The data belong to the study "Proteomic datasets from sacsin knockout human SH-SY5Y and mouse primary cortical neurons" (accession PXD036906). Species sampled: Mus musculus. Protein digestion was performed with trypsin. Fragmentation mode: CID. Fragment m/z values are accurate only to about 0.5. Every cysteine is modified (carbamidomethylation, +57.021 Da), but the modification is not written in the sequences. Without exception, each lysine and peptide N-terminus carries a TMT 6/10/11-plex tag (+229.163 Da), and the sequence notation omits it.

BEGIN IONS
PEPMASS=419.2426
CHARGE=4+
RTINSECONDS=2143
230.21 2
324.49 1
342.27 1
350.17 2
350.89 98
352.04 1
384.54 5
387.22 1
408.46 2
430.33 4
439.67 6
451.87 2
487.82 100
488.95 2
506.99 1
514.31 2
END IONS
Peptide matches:
- NFRPDDPARK (confidence 0.90)
Modifications: only the fixed ones; Calculated mass: 1672.9415 Da; Precursor error: -0.1 ppm; Explained intensity: 88%; Source protein: Dynamin-1 (Dnm1, P39053); Taxon: Mus musculus; Observed mass: 1672.941 Da; Order taken from the database: N1-D5, P7-K10
Fragment assignments: 350.89 is y4²⁺; 408.46 is y5²⁺; 430.33 is b5²⁺; 487.82 is b6²⁺